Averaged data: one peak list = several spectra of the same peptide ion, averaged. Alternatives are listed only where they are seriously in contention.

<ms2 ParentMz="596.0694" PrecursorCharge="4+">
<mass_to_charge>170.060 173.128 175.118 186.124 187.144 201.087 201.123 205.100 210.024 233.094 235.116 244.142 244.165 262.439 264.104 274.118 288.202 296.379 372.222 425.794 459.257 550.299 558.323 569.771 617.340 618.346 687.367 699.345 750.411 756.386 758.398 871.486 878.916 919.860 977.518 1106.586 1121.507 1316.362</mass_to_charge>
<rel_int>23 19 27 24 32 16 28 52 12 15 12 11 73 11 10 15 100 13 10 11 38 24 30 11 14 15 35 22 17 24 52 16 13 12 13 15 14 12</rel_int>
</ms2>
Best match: GKPKKEEDAAVEDLLAEVSQPK - 90%
PTMs: none; Monoisotopic mass: 2380.2486 Da; Share of listed intensity explained: 37%; Backbone bonds with an ion: 10 of 21; Taxon: Escherichia coli; Order taken from the database: G1-K2, P3-E12, P21-K22
Assigned peaks:
186.124 b(2)+
244.165 y(2)+
372.222 y(3)+
459.257 y(4)+
550.299 y(10)++
558.323 y(5)+
687.367 y(6)+
699.345 b(13)++
758.398 y(7)+
871.486 y(8)+

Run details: Sample species: Escherichia coli. The experiment used HCD for fragmentation.